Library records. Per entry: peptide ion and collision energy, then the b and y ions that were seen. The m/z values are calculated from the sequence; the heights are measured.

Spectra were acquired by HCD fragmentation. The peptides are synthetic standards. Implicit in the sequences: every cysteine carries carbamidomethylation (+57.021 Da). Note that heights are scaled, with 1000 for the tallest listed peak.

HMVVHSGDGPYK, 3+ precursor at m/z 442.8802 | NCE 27
> 147.113  360 = y1
> 269.107  330 = b2
> 302.655  490 = b5²⁺
> 310.176  90 = y2
> 346.171  150 = b6²⁺
> 362.169  10 = y7²⁺
> 368.175  270 = b3
> 374.682  50 = b7²⁺
> 407.229  60 = y3
> 430.698  280 = y8²⁺
> 432.195  330 = b8²⁺
> 460.706  1000 = b9²⁺
> 464.250  440 = y4
> 467.243  790 = b4
> 480.233  80 = y9²⁺
> 509.232  360 = b10²⁺
> 529.767  70 = y10²⁺
> 579.277  70 = y5
> 590.764  90 = b11²⁺
> 595.287  250 = y11²⁺
> 604.302  80 = b5
> 636.299  250 = y6
> 691.334  20 = b6
> 723.331  710 = y7
> 860.390  80 = y8
> 863.383  20 = b8
> 920.404  100 = b9
> 959.458  30 = y9

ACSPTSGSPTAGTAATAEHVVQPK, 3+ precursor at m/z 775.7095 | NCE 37
> 147.113  120 = y1
> 232.075  500 = b2
> 244.166  1000 = y2
> 319.107  170 = b3
> 354.214  300 = y6²⁺
> 372.224  160 = y3
> 416.160  10 = b4
> 418.735  20 = y7²⁺
> 454.253  40 = y8²⁺
> 471.293  230 = y4
> 540.296  30 = y10²⁺
> 570.361  170 = y5
> 575.814  60 = y11²⁺
> 626.338  30 = y12²⁺
> 654.849  60 = y13²⁺
> 661.261  20 = b7
> 690.367  100 = y14²⁺
> 707.420  280 = y6
> 740.891  50 = y15²⁺
> 789.418  290 = y16²⁺
> 832.934  40 = y17²⁺
> 836.462  230 = y7
> 861.444  20 = y18²⁺
> 904.961  50 = y19²⁺
> 907.500  240 = y8
> 955.484  30 = y20²⁺
> 1004.011  40 = y21²⁺
> 1008.547  400 = y9
> 1047.527  20 = y22²⁺
> 1079.584  290 = y10
> 1150.621  210 = y11
> 1251.669  110 = y12
> 1308.691  260 = y13
> 1379.728  100 = y14
> 1480.775  60 = y15
> 1577.828  110 = y16

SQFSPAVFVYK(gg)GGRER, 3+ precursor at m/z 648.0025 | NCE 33
> 175.119  70 = y1
> 216.098  400 = b2
> 304.162  10 = y2
> 363.166  60 = b3
> 490.257  10 = y7²⁺
> 539.791  20 = y8²⁺
> 574.306  20 = y5
> 613.325  90 = y9²⁺
> 662.860  80 = y10²⁺
> 698.378  70 = y11²⁺
> 746.905  750 = y12²⁺
> 790.421  500 = y13²⁺
> 816.443  10 = y6
> 863.955  1000 = y14²⁺
> 979.507  20 = y7
> 1078.575  20 = y8
> 1225.644  30 = y9

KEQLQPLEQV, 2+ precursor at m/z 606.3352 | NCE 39
> 118.086  310 = y1
> 246.145  240 = y2
> 258.145  110 = b2
> 314.177  250 = b5²⁺
> 362.703  130 = b6²⁺
> 375.187  30 = y3
> 386.203  350 = b3
> 499.287  320 = b4
> 585.324  200 = y5
> 627.346  1000 = b5
> 724.399  90 = b6
> 837.483  220 = b7
> 966.525  130 = b8

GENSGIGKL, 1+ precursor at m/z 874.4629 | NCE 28
> 187.071  70 = b2
> 260.197  250 = y2
> 301.114  100 = b3
> 317.218  1000 = y3
> 388.146  90 = b4
> 430.302  340 = y4
> 445.168  550 = b5
> 487.324  400 = y5
> 558.252  520 = b6
> 574.356  360 = y6
> 615.273  200 = b7
> 688.399  440 = y7
> 743.368  320 = b8

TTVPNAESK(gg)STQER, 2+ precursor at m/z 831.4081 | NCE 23
> 203.103  20 = b2
> 584.304  10 = b6
> 620.300  30 = y5
> 680.826  1000 = y11²⁺
> 730.360  140 = y12²⁺
> 862.438  20 = y6
> 949.470  40 = y7
> 1078.512  30 = y8
> 1149.549  20 = y9
> 1263.592  10 = y10
> 1360.645  140 = y11

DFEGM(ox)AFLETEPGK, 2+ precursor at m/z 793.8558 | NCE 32
> 147.113  120 = y1
> 204.134  130 = y2
> 263.103  230 = b2
> 301.187  1000 = y3
> 392.145  60 = b3
> 430.230  60 = y4
> 449.167  80 = b4
> 531.277  150 = y5
> 596.202  30 = b5
> 660.320  170 = y6
> 667.239  50 = b6
> 773.404  240 = y7
> 814.308  20 = b7
> 920.472  200 = y8
> 927.392  10 = b8
> 991.509  200 = y9
> 1138.545  30 = y10
> 1195.566  120 = y11
> 1324.609  40 = y12

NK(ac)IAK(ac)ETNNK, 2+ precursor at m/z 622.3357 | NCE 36
> 147.113  40 = y1
> 261.156  100 = y2
> 285.156  1000 = b2
> 375.199  140 = y3
> 398.240  170 = b3
> 469.277  20 = b4
> 476.246  240 = y4
> 605.289  180 = y5
> 775.394  170 = y6
> 846.432  470 = y7
> 959.516  290 = y8

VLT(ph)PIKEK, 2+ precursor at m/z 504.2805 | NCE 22
> 147.113  120 = y1
> 213.160  650 = b2
> 276.155  180 = y2
> 394.174  630 = b3
> 398.204  400 = y6²⁺
> 404.250  170 = y3
> 454.746  590 = y7²⁺
> 604.311  70 = b5
> 614.387  1000 = y5
> 732.406  70 = b6
> 795.401  970 = y6
> 861.448  120 = b7
> 908.485  140 = y7

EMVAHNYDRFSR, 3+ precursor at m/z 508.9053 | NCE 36
> 175.119  160 = y1
> 261.090  170 = b2
> 262.151  40 = y2
> 283.164  140 = y4²⁺
> 360.159  10 = b3
> 409.219  120 = y3
> 422.209  170 = y6²⁺
> 479.230  440 = y7²⁺
> 547.760  600 = y8²⁺
> 565.320  120 = y4
> 583.279  1000 = y9²⁺
> 632.813  650 = y10²⁺
> 698.333  70 = y11²⁺
> 843.411  10 = y6
> 957.454  30 = y7

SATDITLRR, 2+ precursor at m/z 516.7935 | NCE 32
> 159.076  270 = b2
> 175.119  380 = y1
> 260.124  60 = b3
> 273.180  30 = y4²⁺
> 329.722  1000 = y5²⁺
> 331.220  20 = y2
> 375.151  150 = b4
> 387.235  80 = y6²⁺
> 429.738  20 = b8²⁺
> 437.759  250 = y7²⁺
> 444.304  40 = y3
> 473.277  100 = y8²⁺
> 488.235  20 = b5
> 545.352  130 = y4
> 589.283  20 = b6
> 658.436  60 = y5
> 773.463  70 = y6
> 858.468  240 = b8
> 874.510  70 = y7